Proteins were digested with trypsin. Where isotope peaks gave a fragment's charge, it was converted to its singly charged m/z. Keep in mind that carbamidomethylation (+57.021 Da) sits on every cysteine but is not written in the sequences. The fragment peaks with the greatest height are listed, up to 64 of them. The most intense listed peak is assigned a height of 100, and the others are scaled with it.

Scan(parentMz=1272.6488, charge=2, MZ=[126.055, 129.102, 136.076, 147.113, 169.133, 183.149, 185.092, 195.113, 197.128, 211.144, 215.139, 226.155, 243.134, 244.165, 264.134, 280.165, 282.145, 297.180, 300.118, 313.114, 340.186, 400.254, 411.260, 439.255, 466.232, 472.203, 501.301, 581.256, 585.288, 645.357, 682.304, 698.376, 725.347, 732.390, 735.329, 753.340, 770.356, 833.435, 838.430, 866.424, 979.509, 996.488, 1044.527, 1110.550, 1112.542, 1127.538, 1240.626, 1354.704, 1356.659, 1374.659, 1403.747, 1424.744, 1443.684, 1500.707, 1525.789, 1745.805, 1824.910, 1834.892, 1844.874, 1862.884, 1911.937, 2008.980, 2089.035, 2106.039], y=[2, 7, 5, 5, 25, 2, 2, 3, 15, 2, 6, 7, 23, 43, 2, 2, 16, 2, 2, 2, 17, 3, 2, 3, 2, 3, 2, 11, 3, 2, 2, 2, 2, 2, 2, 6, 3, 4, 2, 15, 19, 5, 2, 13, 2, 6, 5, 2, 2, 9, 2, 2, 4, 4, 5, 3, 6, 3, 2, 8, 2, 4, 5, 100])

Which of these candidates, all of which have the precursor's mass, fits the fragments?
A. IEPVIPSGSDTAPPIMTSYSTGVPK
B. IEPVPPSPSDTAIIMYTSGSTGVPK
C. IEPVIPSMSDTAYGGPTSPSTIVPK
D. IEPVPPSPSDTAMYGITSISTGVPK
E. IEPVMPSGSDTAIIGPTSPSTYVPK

Chosen: B (IEPVPPSPSDTAIIMYTSGSTGVPK).

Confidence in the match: 0.99
Fragment matches: [(129.102, "y1-H2O"), (136.076, "immonium Y"), (147.113, "y1"), (169.133, "internal PV-CO"), (185.092, "internal PS"), (195.113, "internal PP"), (197.128, "internal PV"), (215.139, "a2"), (226.155, "y2-H2O"), (243.134, "b2"), (244.165, "y2"), (264.134, "internal PPS-H2O"), (282.145, "internal PPS"), (300.118, "internal PSD"), (340.186, "b3"), (400.254, "y4"), (411.260, "a4"), (439.255, "b4"), (466.232, "internal PPSPS"), (472.203, "internal PSDTA"), (501.301, "y5"), (581.256, "internal PPSPSD"), (585.288, "internal PSDTAI"), (645.357, "y7"), (732.390, "y8"), (833.435, "y9"), (1044.527, "y21-H2O(2+)"), (1127.538, "y11"), (1240.626, "y12"), (1424.744, "y14"), (1525.789, "y15"), (1824.910, "y18"), (1911.937, "y19"), (2008.980, "y20"), (2106.039, "y21")]